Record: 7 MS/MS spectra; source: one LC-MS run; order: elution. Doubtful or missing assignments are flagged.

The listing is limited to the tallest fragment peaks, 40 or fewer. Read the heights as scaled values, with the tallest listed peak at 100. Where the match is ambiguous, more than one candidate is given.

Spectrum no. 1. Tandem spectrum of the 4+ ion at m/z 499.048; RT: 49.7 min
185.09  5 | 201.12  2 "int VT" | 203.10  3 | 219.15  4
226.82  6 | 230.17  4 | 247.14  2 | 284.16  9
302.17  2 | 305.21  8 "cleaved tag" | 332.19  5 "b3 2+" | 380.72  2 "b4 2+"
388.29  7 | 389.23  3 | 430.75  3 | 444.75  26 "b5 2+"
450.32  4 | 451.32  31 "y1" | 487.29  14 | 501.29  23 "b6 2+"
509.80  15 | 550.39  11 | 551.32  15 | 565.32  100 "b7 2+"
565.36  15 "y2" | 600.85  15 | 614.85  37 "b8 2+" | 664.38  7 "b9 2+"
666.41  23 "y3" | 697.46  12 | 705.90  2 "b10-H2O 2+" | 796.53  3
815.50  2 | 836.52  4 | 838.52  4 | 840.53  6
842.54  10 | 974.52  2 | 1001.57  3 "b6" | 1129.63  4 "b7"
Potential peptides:
#1 [TMTpro]-SRDPQLQVVTNK[TMTpro] (prob. 99%)

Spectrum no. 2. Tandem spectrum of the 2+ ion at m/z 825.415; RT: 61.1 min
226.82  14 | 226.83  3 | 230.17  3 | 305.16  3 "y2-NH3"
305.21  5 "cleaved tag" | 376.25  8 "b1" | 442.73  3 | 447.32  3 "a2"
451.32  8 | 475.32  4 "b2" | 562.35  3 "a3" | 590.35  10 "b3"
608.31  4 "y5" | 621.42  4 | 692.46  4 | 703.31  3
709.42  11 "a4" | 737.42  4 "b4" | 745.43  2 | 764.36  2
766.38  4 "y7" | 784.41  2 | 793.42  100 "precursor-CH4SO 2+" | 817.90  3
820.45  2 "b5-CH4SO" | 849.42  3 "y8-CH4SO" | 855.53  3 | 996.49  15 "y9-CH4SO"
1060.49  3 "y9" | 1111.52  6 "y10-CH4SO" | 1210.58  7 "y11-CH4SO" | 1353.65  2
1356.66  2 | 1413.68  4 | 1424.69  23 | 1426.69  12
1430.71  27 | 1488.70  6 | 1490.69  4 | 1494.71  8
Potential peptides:
#1 [TMTpro]-AVDFM[Oxidation]ASSQAFR (prob. 90%)

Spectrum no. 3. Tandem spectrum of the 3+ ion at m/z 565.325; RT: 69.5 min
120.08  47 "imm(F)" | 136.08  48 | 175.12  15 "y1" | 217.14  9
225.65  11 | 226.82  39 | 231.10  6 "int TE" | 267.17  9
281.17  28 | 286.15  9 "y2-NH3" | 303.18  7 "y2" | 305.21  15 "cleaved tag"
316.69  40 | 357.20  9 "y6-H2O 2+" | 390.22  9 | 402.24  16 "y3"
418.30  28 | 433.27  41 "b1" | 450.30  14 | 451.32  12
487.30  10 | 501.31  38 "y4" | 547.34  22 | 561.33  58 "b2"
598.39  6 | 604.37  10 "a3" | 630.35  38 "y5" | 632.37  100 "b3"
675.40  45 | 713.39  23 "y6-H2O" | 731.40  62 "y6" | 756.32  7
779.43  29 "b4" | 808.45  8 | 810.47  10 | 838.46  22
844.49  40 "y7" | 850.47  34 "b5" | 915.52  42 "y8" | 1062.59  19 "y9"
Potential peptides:
#1 [TMTpro]-QQAFALTEVVQR (prob. 99%)

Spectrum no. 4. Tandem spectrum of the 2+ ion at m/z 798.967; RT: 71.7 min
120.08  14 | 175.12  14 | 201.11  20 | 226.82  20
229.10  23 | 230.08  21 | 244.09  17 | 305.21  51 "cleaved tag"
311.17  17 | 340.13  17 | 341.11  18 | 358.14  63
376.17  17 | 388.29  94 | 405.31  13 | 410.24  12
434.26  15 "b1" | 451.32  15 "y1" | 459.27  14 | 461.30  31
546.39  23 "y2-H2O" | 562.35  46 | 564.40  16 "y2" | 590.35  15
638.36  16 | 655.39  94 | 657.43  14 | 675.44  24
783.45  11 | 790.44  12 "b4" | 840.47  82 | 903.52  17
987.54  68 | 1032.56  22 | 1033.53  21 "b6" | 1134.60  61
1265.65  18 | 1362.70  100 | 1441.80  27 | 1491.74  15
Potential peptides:
#1 [TMTpro]-ELGWQDIK[TMTpro] (prob. 90%)

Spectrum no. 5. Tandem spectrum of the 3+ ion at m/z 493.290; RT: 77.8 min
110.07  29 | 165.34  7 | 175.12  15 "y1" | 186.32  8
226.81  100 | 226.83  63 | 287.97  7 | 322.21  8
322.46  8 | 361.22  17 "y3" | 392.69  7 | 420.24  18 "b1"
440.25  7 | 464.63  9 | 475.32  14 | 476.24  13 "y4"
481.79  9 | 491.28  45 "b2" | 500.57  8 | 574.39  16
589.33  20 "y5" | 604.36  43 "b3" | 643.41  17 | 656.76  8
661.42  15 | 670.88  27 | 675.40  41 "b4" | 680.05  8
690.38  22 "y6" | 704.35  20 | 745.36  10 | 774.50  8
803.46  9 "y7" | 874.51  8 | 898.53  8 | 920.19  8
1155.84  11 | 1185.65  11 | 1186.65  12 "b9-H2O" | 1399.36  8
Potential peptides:
#1 [TMTpro]-DALALTLDSVR (prob. 99%)

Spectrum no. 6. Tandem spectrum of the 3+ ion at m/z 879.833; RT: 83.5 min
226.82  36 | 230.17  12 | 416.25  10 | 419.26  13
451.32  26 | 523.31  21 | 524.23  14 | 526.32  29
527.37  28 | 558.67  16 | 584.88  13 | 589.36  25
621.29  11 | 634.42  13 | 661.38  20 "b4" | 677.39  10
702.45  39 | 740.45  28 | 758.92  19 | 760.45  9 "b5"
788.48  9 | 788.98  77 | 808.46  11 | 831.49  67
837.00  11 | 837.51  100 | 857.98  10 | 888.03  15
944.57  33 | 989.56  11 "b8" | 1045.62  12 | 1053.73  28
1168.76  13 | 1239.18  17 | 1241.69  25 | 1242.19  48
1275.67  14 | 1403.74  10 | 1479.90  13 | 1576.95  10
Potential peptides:
#1 [TMTpro]-GALDVGATAINEEMK[TMTpro]LAAVR (prob. 55%)
Likely also present: [TMTpro]-NLGIELTDDQLNITPPPDVNGLK[TMTpro]K[TMTpro]/4 at m/z 880.00, with y1 451.32, b3 589.36, b4 702.45, b5 831.49, b6 944.57, b7 1045.62, y4 1053.73, b9 1275.67, b10 1403.74

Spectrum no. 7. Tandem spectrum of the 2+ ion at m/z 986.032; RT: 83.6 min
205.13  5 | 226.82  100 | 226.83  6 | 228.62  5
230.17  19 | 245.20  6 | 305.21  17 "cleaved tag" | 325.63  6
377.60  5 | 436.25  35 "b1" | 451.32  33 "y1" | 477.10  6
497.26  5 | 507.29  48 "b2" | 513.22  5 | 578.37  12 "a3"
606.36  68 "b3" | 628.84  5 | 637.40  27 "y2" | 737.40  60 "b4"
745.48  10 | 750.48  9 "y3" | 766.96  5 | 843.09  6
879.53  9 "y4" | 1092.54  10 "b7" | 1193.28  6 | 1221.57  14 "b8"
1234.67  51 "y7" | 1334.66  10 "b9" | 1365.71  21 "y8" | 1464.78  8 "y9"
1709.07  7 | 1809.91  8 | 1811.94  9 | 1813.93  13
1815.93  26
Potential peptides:
#1 [TMTpro]-MAVMPEEELWK[TMTpro] (prob. 99%)

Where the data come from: For digestion, trypsin was used. The instrument used was Orbitrap Fusion Lumos.